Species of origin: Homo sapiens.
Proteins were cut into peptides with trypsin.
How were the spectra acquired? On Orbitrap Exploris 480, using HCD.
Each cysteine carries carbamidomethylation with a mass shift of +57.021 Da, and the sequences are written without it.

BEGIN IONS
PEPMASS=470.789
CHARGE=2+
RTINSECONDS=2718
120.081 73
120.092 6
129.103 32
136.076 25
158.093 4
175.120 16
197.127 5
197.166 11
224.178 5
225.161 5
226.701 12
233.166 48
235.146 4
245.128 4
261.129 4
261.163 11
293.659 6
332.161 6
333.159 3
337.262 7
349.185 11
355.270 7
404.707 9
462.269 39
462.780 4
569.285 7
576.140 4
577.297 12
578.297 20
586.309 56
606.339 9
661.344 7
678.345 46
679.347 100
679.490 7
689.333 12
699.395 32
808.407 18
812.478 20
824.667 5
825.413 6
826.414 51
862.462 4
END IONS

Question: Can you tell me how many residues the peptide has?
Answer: 7 residues in total.

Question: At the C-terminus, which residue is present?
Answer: Arginine (R).

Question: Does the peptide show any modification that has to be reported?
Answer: No modification to report.

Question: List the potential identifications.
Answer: KLLPWQR
Confidence in the match: secure
Alternative assignments: -

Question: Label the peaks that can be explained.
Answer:
- 175.120: y1
- 586.309: y4
- 293.659: y4 2+
- 699.395: y5
- 812.478: y6
- 355.270: b3
- 158.093: y1-NH3
- 569.285: y4-NH3
- 224.178: b2-H2O
- 225.161: b2-NH3
- 337.262: b3-H2O

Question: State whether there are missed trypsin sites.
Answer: Cleavage did not occur after K1; the total is 1.

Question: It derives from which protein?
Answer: SURP and G-patch domain-containing protein 2 (SUGP2, Q8IX01), residues 673 to 679.

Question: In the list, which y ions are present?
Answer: y1, y4, y5 and y6.

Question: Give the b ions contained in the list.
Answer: b3.